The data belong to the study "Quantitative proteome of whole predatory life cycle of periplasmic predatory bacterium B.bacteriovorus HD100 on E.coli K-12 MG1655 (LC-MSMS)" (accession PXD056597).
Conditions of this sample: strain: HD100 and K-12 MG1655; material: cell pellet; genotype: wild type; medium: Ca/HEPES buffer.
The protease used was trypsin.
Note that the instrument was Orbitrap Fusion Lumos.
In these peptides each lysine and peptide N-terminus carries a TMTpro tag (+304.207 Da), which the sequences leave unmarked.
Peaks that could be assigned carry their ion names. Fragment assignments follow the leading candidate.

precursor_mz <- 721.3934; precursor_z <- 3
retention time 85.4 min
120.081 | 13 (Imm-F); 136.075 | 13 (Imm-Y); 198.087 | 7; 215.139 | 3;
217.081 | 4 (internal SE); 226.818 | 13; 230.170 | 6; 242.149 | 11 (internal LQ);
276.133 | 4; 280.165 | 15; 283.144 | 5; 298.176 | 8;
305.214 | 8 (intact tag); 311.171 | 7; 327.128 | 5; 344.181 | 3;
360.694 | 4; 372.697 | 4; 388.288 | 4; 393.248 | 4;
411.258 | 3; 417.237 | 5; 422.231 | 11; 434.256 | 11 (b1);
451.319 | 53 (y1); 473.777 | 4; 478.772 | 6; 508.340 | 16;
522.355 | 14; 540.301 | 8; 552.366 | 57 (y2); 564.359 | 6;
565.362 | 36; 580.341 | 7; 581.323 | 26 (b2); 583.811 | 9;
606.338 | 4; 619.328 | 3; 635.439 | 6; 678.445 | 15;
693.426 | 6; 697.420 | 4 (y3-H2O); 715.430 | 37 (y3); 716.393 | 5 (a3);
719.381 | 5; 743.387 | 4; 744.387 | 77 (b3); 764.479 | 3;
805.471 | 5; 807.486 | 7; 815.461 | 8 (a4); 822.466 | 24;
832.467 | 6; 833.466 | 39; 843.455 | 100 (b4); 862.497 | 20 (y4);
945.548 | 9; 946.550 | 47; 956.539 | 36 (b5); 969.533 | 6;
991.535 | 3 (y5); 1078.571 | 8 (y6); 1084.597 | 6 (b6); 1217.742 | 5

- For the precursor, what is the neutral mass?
  The expression (m/z − 1.00728) × 3 evaluates to 2161.158 Da.

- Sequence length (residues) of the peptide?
  Length: 12 residues.

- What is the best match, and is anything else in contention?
    EFYVLQSEFYTK, high, 99%